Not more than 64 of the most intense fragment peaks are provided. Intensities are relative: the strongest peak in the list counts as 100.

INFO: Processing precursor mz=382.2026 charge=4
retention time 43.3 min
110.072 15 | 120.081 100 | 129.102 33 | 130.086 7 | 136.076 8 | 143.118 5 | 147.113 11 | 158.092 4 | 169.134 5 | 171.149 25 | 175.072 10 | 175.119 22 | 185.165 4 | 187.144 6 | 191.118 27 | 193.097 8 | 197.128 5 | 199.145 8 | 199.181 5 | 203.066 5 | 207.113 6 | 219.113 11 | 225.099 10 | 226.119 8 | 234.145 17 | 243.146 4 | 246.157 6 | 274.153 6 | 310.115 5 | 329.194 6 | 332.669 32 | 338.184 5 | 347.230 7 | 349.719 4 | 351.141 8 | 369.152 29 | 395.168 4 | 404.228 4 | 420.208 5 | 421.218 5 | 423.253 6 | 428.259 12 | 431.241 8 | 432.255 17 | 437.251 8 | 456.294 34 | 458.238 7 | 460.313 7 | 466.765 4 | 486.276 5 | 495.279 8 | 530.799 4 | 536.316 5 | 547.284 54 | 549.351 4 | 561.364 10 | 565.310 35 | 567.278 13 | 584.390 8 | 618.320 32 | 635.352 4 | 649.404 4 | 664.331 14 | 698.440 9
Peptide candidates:
1. SHSGPAGSFNKPAIR (prob. 99%)
Mods: none
Formula: C66H104N22O20
Calculated monoisotopic mass: 1524.7797 Da
Precursor error: +1.0 ppm
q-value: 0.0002
Protein match: ERBB receptor feedback inhibitor 1 (ERRFI1, Q9UJM3)
Position in protein: 249-263
Order not fixed by the main ion series: S1-H2, S3-G4, P12-I14
What each peak is: 110.07 = imm(H); 120.08 = imm(F); 158.09 = y1-NH3; 175.12 = y1; 225.10 = b2; 226.12 = internal-GPA; 349.72 = y6^2; 351.14 = b4-H2O; 369.15 = b4; 423.25 = y7^2; 456.29 = y4; 466.77 = y8^2; 486.28 = y9-H2O^2; 495.28 = y9^2; 530.80 = y10^2; 584.39 = y5; 698.44 = y6

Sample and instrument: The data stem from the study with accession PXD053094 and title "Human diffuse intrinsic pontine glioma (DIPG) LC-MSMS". This sample is of Homo sapiens origin. Whole-cell lysates of DIPG cells immunoprecipitated with anti-Flag affinity gel, eluates run on SDS-PAGE, Coomassie-stained bands excised, in-gel digested and analysed by LC-MS/MS on a Q Exactive HF; database search against human UniProt at 1% FDR. Conditions of this sample: material: anti-Flag immunoprecipitate from whole-cell lysate; extract: Flag affinity pull-down, SDS-PAGE gel bands. For digestion, trypsin was used. Fragment spectra were generated by HCD and measured on Q Exactive HF.